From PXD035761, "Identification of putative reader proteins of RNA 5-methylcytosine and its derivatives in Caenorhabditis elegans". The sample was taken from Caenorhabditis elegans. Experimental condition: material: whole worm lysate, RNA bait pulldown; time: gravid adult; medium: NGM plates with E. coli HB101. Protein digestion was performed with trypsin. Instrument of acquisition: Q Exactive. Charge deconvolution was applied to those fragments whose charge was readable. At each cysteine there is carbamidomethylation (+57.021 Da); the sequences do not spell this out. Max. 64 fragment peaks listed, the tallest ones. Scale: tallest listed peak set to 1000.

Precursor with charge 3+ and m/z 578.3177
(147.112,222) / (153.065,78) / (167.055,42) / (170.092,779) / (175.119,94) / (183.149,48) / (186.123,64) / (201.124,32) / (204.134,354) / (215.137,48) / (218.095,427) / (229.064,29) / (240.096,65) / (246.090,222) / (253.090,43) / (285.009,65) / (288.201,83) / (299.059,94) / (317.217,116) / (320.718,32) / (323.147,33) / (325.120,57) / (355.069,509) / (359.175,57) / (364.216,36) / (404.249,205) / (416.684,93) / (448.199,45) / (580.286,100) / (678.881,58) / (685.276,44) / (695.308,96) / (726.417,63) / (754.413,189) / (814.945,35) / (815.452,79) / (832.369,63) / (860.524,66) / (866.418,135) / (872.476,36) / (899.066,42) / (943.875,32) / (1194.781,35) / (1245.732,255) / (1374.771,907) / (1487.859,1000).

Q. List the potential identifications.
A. NMIEQTRPFLVSLGK
Confidence: almost certain, 99%

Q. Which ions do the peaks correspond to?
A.
y1 147.112
y2-H2O 186.123
internal SL 201.124
y2 204.134
a2 218.095
b2-NH3 229.064
b2 246.090
y3 317.217
b3 359.175
y4 404.249
y12-H2O²⁺ 678.881
y8 860.524
y11 1245.732
y12 1374.771
y13 1487.859

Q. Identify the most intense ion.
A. The ion y13 gives the peak at m/z 1487.859; it corresponds to the last 13 residues (IEQTRPFLVSLGK), charge 1+.

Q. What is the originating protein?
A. Probable 26S proteasome regulatory subunit rpn-6.1 (rpn-6.1, Q20938), residues 82 to 96.

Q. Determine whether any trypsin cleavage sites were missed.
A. No site was missed.

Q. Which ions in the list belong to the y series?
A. y1, y2, y3, y4, y8, y11, y12 and y13.